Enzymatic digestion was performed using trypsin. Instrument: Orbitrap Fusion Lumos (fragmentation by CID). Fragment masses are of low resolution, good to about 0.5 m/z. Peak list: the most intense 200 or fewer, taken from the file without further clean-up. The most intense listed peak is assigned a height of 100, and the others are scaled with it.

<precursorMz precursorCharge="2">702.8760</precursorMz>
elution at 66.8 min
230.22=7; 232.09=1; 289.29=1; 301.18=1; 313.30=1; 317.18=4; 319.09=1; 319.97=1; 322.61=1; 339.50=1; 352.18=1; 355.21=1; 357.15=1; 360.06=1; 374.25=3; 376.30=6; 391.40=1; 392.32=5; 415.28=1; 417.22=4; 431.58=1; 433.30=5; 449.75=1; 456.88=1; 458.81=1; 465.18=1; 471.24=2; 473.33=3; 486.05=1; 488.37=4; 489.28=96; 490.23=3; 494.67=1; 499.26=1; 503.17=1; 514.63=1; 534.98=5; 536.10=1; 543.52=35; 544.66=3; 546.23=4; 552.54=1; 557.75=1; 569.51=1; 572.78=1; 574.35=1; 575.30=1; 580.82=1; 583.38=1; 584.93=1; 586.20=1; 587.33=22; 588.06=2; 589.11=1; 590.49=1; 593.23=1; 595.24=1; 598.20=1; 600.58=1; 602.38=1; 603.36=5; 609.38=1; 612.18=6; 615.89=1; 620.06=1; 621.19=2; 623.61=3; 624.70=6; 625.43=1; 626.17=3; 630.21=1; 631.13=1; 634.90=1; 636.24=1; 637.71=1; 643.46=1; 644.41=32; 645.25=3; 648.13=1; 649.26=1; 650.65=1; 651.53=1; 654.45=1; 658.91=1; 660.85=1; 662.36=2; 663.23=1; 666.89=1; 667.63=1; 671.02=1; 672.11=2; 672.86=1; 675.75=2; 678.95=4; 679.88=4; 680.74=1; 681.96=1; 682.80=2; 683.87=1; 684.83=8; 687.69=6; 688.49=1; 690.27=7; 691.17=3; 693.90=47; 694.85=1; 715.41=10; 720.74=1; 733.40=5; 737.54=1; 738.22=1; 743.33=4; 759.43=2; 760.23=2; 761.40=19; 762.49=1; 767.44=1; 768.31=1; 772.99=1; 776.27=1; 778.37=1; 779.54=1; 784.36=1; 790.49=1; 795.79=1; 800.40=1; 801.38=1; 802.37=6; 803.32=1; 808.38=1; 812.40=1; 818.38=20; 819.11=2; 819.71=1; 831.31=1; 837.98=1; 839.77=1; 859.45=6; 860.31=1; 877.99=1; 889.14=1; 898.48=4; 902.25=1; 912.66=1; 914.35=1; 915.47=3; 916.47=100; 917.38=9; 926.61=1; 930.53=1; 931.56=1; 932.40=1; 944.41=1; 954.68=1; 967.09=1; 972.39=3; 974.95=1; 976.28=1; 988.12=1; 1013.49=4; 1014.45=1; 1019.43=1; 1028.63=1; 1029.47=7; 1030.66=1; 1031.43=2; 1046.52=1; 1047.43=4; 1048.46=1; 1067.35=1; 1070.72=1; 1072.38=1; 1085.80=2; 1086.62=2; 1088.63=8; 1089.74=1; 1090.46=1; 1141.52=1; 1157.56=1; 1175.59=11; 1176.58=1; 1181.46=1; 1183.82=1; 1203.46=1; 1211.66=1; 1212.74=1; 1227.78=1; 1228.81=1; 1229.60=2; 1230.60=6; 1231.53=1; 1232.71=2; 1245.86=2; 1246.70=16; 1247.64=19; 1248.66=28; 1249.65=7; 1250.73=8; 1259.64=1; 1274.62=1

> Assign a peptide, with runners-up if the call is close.
(+229.16)-SGDGGSAGPGGK(+229.16) [high, 99%]

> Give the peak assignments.
916.47 y9+ | 489.28 b3+ | 693.90 precursor-H2O++ | 644.41 y5+ | 587.33 y4+ | 818.38 b8+ | 761.40 b7+ | 715.41 y6+ | 917.38 y9+ isotope | 1088.63 y11+ | 690.27 b6+ | 1029.47 b11+ | 376.30 y1+ | 802.37 y7+ | 859.45 y8+ | 603.36 b5+ | 433.30 y2+ | 733.40 a7+ | 317.18 b1+ | 743.33 b7-H2O+ | 1013.49 y10-H2O+ | 546.23 b4+ | 898.48 y9-H2O+ | 691.17 b6+ isotope | 374.25 b2+ | 915.47 b9+ | 473.33 y3-NH3+ | 972.39 b10+ | 645.25 y5+ isotope | 1031.43 y10+ | 471.24 b3-H2O+ | 1089.74 y11+ isotope | 860.31 y8+ isotope | 1030.66 b11+ isotope | 762.49 b7+ isotope | 1014.45 y10-H2O+ isotope | 803.32 y7+ isotope

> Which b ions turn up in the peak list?
b1, b2, b3, b4, b5, b6, b7, b8, b9, b10 and b11.